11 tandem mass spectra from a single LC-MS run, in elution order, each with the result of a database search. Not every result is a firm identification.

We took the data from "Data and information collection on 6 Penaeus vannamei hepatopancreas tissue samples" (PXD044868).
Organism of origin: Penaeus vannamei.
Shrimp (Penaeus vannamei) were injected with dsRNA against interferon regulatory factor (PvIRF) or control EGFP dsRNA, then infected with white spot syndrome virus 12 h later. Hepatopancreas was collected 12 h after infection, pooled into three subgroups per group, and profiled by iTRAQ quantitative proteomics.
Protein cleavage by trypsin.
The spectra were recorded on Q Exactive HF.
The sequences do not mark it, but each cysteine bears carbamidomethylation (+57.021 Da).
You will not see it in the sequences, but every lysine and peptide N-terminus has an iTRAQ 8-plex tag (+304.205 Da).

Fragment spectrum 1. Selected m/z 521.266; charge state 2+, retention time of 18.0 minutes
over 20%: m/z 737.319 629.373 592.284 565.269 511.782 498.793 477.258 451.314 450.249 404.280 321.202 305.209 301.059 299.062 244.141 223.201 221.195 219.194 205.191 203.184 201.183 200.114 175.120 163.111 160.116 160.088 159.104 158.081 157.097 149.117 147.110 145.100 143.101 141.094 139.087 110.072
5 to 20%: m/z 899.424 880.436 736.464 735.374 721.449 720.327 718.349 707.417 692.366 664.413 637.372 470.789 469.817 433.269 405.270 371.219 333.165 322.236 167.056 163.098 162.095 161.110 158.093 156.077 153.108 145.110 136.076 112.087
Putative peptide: not identified

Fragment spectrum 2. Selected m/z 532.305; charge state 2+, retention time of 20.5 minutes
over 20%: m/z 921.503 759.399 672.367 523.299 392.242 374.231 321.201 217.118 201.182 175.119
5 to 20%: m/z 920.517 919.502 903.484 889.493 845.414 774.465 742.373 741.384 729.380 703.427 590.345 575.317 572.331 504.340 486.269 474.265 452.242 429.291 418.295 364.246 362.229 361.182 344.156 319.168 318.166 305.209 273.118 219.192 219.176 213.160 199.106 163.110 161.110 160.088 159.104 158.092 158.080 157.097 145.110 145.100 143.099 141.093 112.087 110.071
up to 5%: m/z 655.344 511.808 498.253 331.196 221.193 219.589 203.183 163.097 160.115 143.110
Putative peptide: SPTLADR (0.90)
Formula: C38[13C]7H78N13[15N]O15 | Bonds covered: 6 of 6 | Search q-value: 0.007
Ions assigned:
- imm R-17, 112.087
- y1-17, 158.092
- y1, 175.119
- y2-17, 273.118
- y3-17, 344.156
- y3, 361.182
- a1, 364.246
- b1, 392.242
- y4, 474.265
- int(PTLAD), 498.253
- precursor-18(2+), 523.299
- b3-18, 572.331
- y5, 575.317
- b3, 590.345
- y6-17, 655.344
- y6, 672.367
- b4, 703.427
- b5, 774.465
- b6, 889.493

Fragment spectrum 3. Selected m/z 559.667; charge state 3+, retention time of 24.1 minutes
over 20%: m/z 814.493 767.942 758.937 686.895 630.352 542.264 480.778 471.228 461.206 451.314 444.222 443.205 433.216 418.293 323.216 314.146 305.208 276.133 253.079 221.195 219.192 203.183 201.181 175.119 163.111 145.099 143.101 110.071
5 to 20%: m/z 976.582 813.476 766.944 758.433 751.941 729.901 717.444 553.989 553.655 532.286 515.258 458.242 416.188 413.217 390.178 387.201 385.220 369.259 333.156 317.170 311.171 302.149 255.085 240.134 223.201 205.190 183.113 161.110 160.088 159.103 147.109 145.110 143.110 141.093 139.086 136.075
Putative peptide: no reliable match

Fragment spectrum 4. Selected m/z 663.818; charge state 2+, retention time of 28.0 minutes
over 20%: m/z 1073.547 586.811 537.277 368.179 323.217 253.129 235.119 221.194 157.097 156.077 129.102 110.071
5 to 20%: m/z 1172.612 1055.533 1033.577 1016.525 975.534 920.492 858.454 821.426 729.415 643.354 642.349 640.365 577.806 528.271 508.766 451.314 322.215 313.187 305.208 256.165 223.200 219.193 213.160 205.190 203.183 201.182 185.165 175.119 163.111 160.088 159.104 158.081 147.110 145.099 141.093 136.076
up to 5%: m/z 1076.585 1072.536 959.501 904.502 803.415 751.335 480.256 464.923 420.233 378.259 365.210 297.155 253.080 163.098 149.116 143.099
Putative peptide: unassigned

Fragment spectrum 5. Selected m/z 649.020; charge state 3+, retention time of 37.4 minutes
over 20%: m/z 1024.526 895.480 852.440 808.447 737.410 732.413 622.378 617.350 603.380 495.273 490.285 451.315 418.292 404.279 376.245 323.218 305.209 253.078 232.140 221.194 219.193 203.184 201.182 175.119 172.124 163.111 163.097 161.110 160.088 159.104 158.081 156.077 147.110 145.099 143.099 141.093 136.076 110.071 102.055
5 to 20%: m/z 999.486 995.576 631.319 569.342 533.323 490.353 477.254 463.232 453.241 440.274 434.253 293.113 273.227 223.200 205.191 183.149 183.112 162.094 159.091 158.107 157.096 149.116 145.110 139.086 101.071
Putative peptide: ANLEYEIADGNK (0.99)
Formula: C71[13C]14H137N21[15N]2O28 | Bonds covered: 10 of 11 | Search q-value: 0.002 | Protein's organism: Penaeus vannamei
Ions assigned:
- imm E, 102.055
- imm Y, 136.076
- whole tag, 305.209
- b1, 376.245
- y1, 451.315
- b2, 490.285
- b3, 603.380
- y3, 622.378
- b4, 732.413
- y4, 737.410
- y5, 808.447
- b5, 895.480
- b6, 1024.526

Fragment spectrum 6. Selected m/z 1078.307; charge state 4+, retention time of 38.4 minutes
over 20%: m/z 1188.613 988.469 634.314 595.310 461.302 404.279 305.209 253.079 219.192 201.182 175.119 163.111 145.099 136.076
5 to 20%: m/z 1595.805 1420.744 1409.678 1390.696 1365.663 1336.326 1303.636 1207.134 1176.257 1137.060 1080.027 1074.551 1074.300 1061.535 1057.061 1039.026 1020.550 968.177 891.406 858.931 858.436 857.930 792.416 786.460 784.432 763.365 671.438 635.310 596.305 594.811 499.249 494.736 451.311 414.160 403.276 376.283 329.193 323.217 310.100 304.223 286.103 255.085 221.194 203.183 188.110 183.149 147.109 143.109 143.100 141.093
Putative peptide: VGPIDNSGYSNADKEDITLEYKPQEGTTAER (0.90)
Formula: C165[13C]21H297N48[15N]3O65 | Bonds covered: 12 of 30 | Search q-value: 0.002
Ions assigned:
- imm Y, 136.076
- y1, 175.119
- whole tag, 305.209
- a1, 376.283
- b1, 404.279
- b2, 461.302
- y9(2+), 494.736
- y6, 634.314
- b4, 671.438
- y7, 763.365
- b5, 786.460
- y11(2+), 792.416
- y8, 891.406
- y20(3+), 968.177
- y9, 988.469
- y15(2+), 1020.550
- b11-18, 1390.696

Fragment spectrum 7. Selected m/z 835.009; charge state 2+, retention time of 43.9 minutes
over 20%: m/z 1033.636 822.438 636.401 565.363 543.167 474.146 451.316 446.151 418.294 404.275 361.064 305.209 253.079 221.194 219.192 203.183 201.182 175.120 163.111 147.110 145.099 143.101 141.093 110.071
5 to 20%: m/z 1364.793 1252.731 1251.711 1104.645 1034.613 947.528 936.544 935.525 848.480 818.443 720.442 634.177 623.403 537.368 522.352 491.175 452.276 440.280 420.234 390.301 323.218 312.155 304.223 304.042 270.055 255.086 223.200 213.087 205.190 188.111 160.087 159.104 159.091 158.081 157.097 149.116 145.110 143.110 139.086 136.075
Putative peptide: IFAPDVVTAK (0.85) / another sequence or form (0.15)
Formula: C64[13C]14H129N17[15N]2O20 | Bonds covered: 7 of 9 | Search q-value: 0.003 | Protein's organism: Penaeus vannamei
Ions assigned:
- whole tag, 305.209
- int(PDV), 312.155
- a1, 390.301
- b1, 418.294
- y1, 451.316
- y2, 522.352
- a2, 537.368
- b2, 565.363
- y3, 623.403
- b3, 636.401
- b5, 848.480
- y7, 1033.636
- y8, 1104.645
- y9, 1251.711

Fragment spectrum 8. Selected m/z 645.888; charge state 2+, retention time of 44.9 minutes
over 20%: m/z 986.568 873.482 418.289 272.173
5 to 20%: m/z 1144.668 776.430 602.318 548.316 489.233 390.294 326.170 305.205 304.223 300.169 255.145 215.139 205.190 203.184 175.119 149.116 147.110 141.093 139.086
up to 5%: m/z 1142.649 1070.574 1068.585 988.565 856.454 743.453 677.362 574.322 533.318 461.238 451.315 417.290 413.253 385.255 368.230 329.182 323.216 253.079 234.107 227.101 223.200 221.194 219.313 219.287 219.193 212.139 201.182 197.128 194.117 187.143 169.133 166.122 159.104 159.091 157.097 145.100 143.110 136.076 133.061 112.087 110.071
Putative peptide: IPVEYLPR (0.98)
Formula: C54[13C]7H99N14[15N]O15 | Bonds covered: 7 of 7 | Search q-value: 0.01 | Protein's organism: Penaeus vannamei
Ions assigned:
- imm R-17, 112.087
- imm Y, 136.076
- int(PV-28), 169.133
- y1, 175.119
- int(PV), 197.128
- y2-17, 255.145
- y2, 272.173
- int(PVE), 326.170
- y3-17, 368.230
- y3, 385.255
- a1, 390.294
- b1, 418.289
- int(PVEY), 489.233
- y4, 548.316
- int(PVEYL), 602.318
- y5, 677.362
- b4, 743.453
- y6, 776.430
- y7-17, 856.454
- y7, 873.482

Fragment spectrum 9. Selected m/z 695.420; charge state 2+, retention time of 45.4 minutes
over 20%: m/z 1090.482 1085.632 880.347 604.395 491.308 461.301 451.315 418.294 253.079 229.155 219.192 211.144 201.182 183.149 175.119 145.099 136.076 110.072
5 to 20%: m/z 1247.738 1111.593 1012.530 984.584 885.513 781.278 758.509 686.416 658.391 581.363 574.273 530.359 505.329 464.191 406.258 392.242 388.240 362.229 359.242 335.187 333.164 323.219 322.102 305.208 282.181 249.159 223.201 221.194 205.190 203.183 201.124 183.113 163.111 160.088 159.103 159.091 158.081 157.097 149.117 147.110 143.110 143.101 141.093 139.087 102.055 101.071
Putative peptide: TVVQGLEALR (0.80) / another sequence or form (0.20)
Ions assigned:
- imm Q, 101.071
- imm E, 102.055
- y1, 175.119
- y3, 359.242
- b1, 406.258
- b2, 505.329
- b3, 604.395
- y6, 658.391
- precursor-18(2+), 686.416
- y8, 885.513
- y9, 984.584
- b8-17, 1085.632

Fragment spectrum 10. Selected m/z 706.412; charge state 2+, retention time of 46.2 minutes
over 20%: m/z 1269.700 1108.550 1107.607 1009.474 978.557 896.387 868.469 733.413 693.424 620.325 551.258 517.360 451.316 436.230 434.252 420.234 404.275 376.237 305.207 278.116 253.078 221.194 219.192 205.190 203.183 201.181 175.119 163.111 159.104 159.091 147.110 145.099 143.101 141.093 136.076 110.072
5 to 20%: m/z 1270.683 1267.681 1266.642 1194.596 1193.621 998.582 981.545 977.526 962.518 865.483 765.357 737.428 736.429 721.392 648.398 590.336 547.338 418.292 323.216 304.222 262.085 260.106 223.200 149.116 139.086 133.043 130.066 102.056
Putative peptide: EIEFVTLTR (0.50) / another sequence or form (0.50)
Ions assigned:
- imm E, 102.056
- y1, 175.119
- b1, 434.252
- b2, 547.338
- a3, 648.398
- y6, 736.429
- y7, 865.483
- y8, 978.557

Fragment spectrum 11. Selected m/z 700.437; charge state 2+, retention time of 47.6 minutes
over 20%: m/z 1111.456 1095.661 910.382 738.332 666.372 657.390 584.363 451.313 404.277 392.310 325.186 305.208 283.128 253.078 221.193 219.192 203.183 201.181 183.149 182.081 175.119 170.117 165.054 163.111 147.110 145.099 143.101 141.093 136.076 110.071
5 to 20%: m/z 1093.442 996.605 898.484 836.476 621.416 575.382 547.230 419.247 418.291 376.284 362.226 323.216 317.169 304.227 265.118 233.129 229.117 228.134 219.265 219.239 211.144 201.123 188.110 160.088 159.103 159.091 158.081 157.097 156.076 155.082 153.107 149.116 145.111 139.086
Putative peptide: VFDIGIK (0.70) / another sequence or form (0.30)
Ions assigned:
- whole tag, 305.208
- a1, 376.284
- b1, 404.277
- y1, 451.313
- y3, 621.416
- b3, 666.372
- b5, 836.476
- y6, 996.605